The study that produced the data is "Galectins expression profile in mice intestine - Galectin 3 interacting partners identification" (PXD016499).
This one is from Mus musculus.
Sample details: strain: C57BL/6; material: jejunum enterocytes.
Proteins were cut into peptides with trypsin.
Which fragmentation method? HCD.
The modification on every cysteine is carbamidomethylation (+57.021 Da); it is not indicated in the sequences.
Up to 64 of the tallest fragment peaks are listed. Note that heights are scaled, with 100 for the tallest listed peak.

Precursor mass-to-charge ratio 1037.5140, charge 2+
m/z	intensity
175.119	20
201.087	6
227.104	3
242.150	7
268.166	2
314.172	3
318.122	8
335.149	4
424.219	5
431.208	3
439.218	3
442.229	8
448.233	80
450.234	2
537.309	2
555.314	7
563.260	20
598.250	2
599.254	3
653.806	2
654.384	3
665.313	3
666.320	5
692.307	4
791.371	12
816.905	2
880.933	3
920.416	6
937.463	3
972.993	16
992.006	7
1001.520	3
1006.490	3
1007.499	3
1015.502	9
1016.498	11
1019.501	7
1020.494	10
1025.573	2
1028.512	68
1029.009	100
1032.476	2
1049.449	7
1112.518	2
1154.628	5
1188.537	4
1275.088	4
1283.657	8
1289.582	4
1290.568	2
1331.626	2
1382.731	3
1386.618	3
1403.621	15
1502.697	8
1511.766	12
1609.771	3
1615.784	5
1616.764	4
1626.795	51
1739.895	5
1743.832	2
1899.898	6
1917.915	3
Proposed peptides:
1) EAIQLVNTREEVEDLCR - 0.99
Mods: only the fixed ones; Chemical formula: C85H144N26O32S; Theoretical neutral mass: 2073.0161 Da; Precursor error: -1.3 ppm; Cleavages seen: 15 of 16; Protein: Delta-1-pyrroline-5-carboxylate synthase (Aldh18a1, Q9Z110)
Peak annotations: 175.119 -> y1, 201.087 -> b2, 242.150 -> IQ internal, 314.172 -> b3, 318.122 -> y2-17, 335.149 -> y2, 424.219 -> b4-18, 431.208 -> y3-17, 442.229 -> b4, 448.233 -> y3, 537.309 -> b5-18, 555.314 -> b5, 563.260 -> y4, 653.806 -> y10^2, 654.384 -> b6, 692.307 -> y5, 791.371 -> y6, 816.905 -> y13^2, 880.933 -> y14^2, 920.416 -> y7, 972.993 -> y16^2, 1025.573 -> b9, 1028.512 -> prec-18^2, 1029.009 -> prec-17^2, 1049.449 -> y8, 1188.537 -> y9-17, 1283.657 -> b11, 1289.582 -> y10-17, 1382.731 -> b12, 1403.621 -> y11-17, 1502.697 -> y12-17, 1511.766 -> b13, 1609.771 -> b14-17, 1615.784 -> y13-17, 1626.795 -> b14, 1739.895 -> b15, 1743.832 -> y14-17, 1899.898 -> b16